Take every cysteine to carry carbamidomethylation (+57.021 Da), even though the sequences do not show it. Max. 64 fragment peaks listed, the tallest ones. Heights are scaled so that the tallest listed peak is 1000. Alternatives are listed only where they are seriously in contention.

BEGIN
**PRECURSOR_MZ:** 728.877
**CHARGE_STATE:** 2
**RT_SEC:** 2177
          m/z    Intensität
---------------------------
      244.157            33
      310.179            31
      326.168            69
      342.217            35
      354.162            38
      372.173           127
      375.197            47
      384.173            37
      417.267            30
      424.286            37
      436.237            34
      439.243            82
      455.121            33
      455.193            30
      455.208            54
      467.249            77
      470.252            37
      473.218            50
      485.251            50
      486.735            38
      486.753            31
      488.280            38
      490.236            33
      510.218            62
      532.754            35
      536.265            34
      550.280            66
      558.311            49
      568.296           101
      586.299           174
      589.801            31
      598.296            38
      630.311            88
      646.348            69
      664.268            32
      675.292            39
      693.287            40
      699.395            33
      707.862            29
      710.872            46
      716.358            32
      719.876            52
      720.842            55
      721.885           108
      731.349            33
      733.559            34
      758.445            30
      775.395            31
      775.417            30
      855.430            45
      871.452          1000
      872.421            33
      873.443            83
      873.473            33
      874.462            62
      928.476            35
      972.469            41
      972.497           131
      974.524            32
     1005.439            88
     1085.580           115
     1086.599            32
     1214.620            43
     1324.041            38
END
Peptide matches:
#1 ELELTPQGTLAER	confident
Formula: C62H105N17O23
Theoretical neutral mass: 1455.7569 Da
Explained intensity: 50%
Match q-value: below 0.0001
Residues whose order the peaks leave open: E1-L2, P6-Q7, G8-T9, A11-R13
Annotation:
mz,ion
354.162,b3-H2O
372.173,b3
375.197,y3
436.237,y8^2
467.249,b4-H2O
485.251,b4
486.753,y9^2
488.280,y4
568.296,b5-H2O
586.299,b5
646.348,y6
719.876,parent-H2O^2
871.452,y8
972.497,y9
1085.580,y10
1214.620,y11

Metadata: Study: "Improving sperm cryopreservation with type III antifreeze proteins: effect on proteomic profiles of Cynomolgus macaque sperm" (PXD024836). Washed sperm were sonicated in lysis buffer, and protein was quantified by BCA and digested with trypsin. Peptides were separated on a 25 cm C18 column with a nanoElute UHPLC and analysed label-free on a timsTOF Pro in PASEF mode. The sample: organism: Macaca fascicularis; material: sperm. Proteins were digested with trypsin. Measurements were performed with timsTOF Pro as the instrument.